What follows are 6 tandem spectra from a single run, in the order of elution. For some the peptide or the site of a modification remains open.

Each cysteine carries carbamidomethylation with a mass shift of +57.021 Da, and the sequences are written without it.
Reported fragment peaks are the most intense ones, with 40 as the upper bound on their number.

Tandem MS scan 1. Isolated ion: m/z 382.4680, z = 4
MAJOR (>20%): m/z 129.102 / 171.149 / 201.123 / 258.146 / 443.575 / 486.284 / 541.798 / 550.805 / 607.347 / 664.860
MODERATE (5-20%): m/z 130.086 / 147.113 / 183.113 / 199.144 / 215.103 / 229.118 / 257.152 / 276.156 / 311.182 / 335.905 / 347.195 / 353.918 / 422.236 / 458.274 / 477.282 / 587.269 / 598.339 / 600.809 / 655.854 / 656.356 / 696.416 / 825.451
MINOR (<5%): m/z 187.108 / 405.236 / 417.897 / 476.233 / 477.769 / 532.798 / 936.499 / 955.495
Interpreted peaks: y1 (147.113), y9^3 (405.236), y1-H2O (129.102), y1-NH3 (130.086), y10-NH3^2 (656.356)
Sequences that fit:
1. (ac)-RDLEQFRKHKK: low

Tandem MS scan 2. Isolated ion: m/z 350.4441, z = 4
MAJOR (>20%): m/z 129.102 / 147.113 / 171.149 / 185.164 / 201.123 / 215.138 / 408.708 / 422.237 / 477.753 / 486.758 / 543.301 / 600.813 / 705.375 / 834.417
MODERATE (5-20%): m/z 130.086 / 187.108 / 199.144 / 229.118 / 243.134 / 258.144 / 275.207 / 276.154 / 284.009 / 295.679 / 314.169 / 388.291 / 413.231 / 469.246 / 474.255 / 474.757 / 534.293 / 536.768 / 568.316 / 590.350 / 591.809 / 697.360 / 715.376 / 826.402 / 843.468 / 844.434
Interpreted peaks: y1 (147.113), y1-H2O (129.102), y1-NH3 (130.086)
Sequences that fit:
1. (ac)-RDLEQFRKHK: low
2. KASKEQGPTPVEK: very low

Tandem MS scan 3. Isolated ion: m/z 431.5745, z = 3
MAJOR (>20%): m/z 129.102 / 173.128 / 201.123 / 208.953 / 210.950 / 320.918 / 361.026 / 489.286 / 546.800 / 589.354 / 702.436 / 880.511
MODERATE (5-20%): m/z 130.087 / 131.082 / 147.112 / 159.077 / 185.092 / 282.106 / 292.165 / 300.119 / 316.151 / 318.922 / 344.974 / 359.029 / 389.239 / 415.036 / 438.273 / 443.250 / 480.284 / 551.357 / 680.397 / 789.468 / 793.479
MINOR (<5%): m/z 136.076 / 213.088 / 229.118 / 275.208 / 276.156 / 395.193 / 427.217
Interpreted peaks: y1 (147.112), y2 (275.208), y3 (438.273), y4 (551.357), y5 (680.397), y6 (793.479), y7 (880.511), y8^2 (489.286), y9^2 (546.800), b2 (201.123), b3 (316.151), y1-H2O (129.102), y1-NH3 (130.087), y8-H2O^2 (480.284), b4-H2O (395.193), a2 (173.128), internal PS (185.092), internal DP (213.088), internal LD (229.118), internal DPS-H2O (282.106), internal YK (292.165), internal DPS (300.119), internal PSLE (427.217), internal SLEI (443.250), Imm-Y (136.076)
Sequences that fit:
1. SLDPSLEIYKK: very high

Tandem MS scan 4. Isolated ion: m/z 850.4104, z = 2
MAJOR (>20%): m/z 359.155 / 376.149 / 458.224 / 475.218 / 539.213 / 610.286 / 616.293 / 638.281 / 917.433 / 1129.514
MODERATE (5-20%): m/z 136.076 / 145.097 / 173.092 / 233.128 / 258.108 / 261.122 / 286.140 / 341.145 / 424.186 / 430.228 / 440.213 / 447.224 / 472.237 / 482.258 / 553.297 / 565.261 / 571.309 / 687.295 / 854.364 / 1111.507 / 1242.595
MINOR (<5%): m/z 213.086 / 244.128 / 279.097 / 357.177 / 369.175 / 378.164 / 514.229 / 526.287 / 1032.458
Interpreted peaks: y5 (616.293), y8 (917.433), y9 (1032.458), y10 (1129.514), y10^2 (565.261), y11 (1242.595), b2 (173.092), b3 (244.128), b4 (359.155), b5 (458.224), b6 (571.309), y10-H2O (1111.507), b4-H2O (341.145), b5-H2O (440.213), b6-H2O (553.297), a2 (145.097), a5 (430.228), internal PD (213.086), internal AAD (258.108), internal ADV (286.140), internal AADV (357.177), internal PDGPF (514.229)
Sequences that fit:
1. TAADVLPDGPFPQDEK: very high

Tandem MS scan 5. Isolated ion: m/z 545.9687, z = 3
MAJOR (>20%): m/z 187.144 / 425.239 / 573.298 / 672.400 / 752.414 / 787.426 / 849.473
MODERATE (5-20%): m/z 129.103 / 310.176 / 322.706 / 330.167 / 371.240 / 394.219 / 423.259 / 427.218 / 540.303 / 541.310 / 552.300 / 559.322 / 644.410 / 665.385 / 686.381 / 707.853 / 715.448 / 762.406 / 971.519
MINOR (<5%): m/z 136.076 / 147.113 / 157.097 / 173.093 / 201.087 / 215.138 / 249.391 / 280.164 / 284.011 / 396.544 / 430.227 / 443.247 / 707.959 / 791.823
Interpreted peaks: y1 (147.113), y2 (310.176), y3 (423.259), y4 (552.300), y5 (665.385), y6 (752.414), y7 (849.473), y7^2 (425.239), b2 (215.138), b3 (371.240), b5 (559.322), b5^2 (280.164), b6 (672.400), b7 (787.426), b7^2 (394.219), b9 (971.519), y1-H2O (129.103), b5-H2O (541.310), a2 (187.144), a6 (644.410), internal SLE (330.167), internal PSLE (427.218), internal SLEI (443.247), internal PSLEI (540.303), Imm-Y (136.076)
Sequences that fit:
1. TLRTSLDPSLEIYK: very high

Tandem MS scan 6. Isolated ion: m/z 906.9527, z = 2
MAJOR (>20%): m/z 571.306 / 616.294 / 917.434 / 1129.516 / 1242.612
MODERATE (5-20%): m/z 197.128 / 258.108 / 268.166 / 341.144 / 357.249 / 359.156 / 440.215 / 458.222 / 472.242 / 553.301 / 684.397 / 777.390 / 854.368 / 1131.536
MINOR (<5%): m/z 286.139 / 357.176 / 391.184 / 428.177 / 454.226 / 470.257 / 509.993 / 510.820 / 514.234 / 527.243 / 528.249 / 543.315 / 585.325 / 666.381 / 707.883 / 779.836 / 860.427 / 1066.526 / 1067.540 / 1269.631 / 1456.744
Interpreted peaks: y3 (391.184), y5 (616.294), y7 (860.427), y8 (917.434), y10 (1129.516), y11 (1242.612), b5 (472.242), b6 (571.306), b7 (684.397), b2-H2O (197.128), b3-H2O (268.166), b5-H2O (454.226), b6-H2O (553.301), b7-H2O (666.381), a6 (543.315), internal AAD (258.108), internal ADV (286.139), internal PQD (341.144), internal AADV (357.176), internal TAAD (359.156), internal PDGPF (514.234)
Sequences that fit:
1. LTAADVLPDGPFPQDEK: high

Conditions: Sample: Homo sapiens. These are HCD spectra.